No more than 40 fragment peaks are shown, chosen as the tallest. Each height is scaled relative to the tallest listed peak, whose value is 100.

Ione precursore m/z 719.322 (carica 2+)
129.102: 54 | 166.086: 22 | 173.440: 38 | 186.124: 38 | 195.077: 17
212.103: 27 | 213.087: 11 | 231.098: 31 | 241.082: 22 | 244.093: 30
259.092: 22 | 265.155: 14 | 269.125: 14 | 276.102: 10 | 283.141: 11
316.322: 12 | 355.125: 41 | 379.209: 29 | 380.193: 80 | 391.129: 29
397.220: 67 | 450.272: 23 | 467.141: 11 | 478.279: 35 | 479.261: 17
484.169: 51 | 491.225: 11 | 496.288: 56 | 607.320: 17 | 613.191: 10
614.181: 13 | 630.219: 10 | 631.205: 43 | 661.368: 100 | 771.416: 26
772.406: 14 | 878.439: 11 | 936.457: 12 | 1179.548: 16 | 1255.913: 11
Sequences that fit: {"EENEM(+15.99)QPNGKVF": "99%"}
Modifications: oxidation on M5; Molecular formula: C60H92N16O23S; Calculated monoisotopic mass: 1436.6242 Da; Explained intensity: 52%; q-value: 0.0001; Precursor neutral mass: 1436.629 Da
Peak assignments: 166.086 = y1, 231.098 = a2, 241.082 = b2-H2O, 259.092 = b2, 265.155 = y2, 269.125 = internal PNG, 355.125 = b3-H2O, 391.129 = internal NEM(+15.99), 397.220 = internal PNGK, 450.272 = y4, 484.169 = b4-H2O, 496.288 = internal PNGKV, 631.205 = b5-H2O, 661.368 = y6, 772.406 = y7-NH3, 936.457 = y8, 1179.548 = y10

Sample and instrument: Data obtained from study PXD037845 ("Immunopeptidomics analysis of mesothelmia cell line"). Species: Homo sapiens. There was no protease digestion in this experiment. Source instrument: Orbitrap Fusion.